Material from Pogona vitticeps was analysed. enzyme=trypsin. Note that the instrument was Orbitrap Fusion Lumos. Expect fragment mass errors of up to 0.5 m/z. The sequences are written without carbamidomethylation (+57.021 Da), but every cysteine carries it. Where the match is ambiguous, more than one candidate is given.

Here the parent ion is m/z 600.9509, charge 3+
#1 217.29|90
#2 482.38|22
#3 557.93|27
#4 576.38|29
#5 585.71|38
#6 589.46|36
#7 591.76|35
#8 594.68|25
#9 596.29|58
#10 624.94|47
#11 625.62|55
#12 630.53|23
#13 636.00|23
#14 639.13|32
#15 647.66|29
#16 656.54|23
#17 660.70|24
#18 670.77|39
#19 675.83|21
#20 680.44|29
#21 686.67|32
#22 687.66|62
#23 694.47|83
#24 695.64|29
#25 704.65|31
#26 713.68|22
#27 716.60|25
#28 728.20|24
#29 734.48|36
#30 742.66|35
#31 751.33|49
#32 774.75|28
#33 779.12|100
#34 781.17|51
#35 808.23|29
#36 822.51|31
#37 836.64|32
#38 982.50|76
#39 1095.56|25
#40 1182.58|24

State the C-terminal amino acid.
R, arginine.

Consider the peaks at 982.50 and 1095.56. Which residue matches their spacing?
Subtraction gives 113.06, which matches the residue mass of leucine or isoleucine (L/I) (113.08).

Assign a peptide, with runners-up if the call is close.
MISEASSICQPDHVAR (99%)

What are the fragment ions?
779.12: y(14)²⁺
217.29: a(2)
694.47: y(6)
982.50: y(8)
670.77: y(12)²⁺
591.76: y(10)²⁺
822.51: y(7)
695.64: y(6) M+1
1095.56: y(9)
660.70: b(12)²⁺
1182.58: y(10)
482.38: y(4)

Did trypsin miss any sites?
No site was missed.

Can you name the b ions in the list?
b12.